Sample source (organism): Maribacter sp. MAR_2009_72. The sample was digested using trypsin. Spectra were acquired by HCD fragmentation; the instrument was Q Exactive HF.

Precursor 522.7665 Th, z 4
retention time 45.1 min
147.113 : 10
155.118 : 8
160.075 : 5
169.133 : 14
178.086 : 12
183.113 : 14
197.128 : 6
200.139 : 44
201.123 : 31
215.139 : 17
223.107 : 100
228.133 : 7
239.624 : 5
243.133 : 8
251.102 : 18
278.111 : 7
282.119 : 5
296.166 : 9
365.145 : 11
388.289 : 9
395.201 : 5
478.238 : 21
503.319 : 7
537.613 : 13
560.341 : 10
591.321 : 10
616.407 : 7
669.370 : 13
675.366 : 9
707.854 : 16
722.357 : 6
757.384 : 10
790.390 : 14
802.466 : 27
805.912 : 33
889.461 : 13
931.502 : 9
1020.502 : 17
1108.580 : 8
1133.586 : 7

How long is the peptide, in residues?
Residues: 19.

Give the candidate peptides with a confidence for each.
SYNLPVGSHIMVDDGDKIK
Assignment confidence: 0.99

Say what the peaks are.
{"147.11": "y1+", "388.29": "y3+", "503.32": "y4+", "560.34": "y5+", "675.37": "y6+", "790.39": "y7+", "889.46": "y8+", "1020.50": "y9+", "1133.59": "y10+", "707.85": "y13++", "757.38": "y14++", "805.91": "y15++", "537.61": "y15+++", "251.10": "b2+", "365.15": "b3+", "223.11": "a2+", "169.13": "internal PV-CO", "197.13": "internal PV", "200.14": "internal NL-CO", "228.13": "internal NL", "278.11": "internal YN", "282.12": "internal GSH", "395.20": "internal GSHI", "478.24": "internal PVGSH", "591.32": "internal PVGSHI"}

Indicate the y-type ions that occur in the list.
y1, y3, y4, y5, y6, y7, y8, y9, y10, y13, y14 and y15.

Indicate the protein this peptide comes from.
DNA-directed RNA polymerase subunit beta' (rpoC, A0ABY0U333, Maribacter dokdonensis), residues 1101 to 1119 (shared; other genes: 1).